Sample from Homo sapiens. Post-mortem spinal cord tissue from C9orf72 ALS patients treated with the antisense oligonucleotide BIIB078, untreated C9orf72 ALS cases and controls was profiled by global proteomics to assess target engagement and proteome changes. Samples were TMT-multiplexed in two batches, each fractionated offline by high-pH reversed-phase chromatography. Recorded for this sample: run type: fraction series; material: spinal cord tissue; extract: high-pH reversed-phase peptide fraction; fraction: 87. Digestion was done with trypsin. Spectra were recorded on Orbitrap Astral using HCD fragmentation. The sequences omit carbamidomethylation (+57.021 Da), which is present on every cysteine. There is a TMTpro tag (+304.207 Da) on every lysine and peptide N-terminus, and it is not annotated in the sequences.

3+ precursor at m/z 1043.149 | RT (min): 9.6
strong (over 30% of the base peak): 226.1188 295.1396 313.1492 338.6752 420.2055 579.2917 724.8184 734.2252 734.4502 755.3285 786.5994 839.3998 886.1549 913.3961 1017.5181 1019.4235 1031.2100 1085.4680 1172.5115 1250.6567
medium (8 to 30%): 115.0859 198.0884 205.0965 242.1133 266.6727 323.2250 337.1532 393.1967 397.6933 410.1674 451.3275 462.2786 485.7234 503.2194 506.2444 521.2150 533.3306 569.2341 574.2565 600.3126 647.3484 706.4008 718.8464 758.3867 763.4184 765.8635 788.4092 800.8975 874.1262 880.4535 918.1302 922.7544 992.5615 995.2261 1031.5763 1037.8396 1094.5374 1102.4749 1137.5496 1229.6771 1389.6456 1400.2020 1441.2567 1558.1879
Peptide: CNPYMDSPQSIGFQATISAPHMHAY
Conf.: 0.90
Chemical formula: C131[13C]7H204N34[15N]2O41S3; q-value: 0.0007; Protein match: Protein-L-isoaspartate(D-aspartate) O-methyltransferase (PCMT1, P22061); Location: 43-67; Organism: Homo sapiens; Specificity: one end was not made by the enzyme; Order not shown by the fragments: C1-N2, P3-Y4, M5-D6, P8-I11, G12-I17, S18-A19, P20-H21, M22-Y25
Fragment matches:
* 521.2150 = y4
* 579.2917 = b2
* 755.3285 = y6
* 765.8635 = y14++
* 839.3998 = b4
* 913.3961 = y8
* 1085.4680 = b6
* 1172.5115 = b7